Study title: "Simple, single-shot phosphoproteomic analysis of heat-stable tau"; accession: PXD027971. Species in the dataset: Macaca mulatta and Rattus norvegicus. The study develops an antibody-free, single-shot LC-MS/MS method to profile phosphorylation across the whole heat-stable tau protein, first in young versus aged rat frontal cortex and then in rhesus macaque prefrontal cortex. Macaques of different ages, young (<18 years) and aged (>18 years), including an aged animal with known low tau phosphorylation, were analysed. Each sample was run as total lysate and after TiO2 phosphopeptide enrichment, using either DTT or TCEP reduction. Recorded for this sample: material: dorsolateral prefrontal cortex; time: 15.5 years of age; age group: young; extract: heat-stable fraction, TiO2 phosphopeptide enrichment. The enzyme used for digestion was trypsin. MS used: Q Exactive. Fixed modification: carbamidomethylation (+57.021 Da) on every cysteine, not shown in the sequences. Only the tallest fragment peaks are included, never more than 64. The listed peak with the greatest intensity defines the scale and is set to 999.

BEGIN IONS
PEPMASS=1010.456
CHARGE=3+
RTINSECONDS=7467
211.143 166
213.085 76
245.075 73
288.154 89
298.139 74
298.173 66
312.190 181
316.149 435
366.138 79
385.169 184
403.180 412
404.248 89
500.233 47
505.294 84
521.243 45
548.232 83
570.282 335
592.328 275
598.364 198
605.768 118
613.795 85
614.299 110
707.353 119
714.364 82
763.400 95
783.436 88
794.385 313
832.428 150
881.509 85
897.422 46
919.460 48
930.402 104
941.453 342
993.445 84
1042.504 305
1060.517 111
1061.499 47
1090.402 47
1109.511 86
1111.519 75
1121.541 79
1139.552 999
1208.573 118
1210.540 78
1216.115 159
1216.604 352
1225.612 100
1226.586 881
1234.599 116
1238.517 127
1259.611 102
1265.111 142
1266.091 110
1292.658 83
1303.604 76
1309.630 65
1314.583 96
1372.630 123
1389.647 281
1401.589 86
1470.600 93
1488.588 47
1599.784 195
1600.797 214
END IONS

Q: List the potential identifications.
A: SDISPLTPRES(ph)S(ph)PLYSPTFSDSTSAVK
Probability correct: 90%
Other contenders: SDISPLT(ph)PRESS(ph)PLYSPTFSDSTSAVK, 5%
Too few site-determining ions to place the modification firmly.

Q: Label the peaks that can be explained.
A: {"y4": 404.248, "y5": 505.294, "y6": 592.328, "y7": 707.353, "y8": 794.385, "y9": 941.453, "y10": 1042.504, "y11": 1139.552, "y11^2": 570.282, "y12": 1226.586, "y12^2": 613.795, "y13": 1389.647, "y15": 1599.784, "b3": 316.149, "b4": 403.180, "b5": 500.233, "b7": 714.364, "y11-18": 1121.541, "y12-18": 1208.573, "y13-17": 1372.630, "y20-98^2": 1109.511, "b3-18": 298.139, "b4-18": 385.169, "a3": 288.154, "int PL": 211.143, "int ISP": 298.173, "int PLT": 312.190, "int PTFSD": 548.232, "y12^2 isotope": 614.299, "y15 isotope": 1600.797}

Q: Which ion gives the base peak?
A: The signal at m/z 1139.552 is annotated y11: the last 11 residues (PTFSDSTSAVK), charge 1+.

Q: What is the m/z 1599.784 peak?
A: The peak at m/z 1599.784 belongs to y15, i.e. the last 15 residues (PLYSPTFSDSTSAVK), charge 1+.

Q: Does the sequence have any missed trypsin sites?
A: Cleavage was missed after R9, for a total of 1.

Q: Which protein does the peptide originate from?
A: Microtubule-associated protein 1B (EGK_16567, G7MU92, Macaca mulatta), residues 1782 to 1808; it is shared, with other genes numbering 1.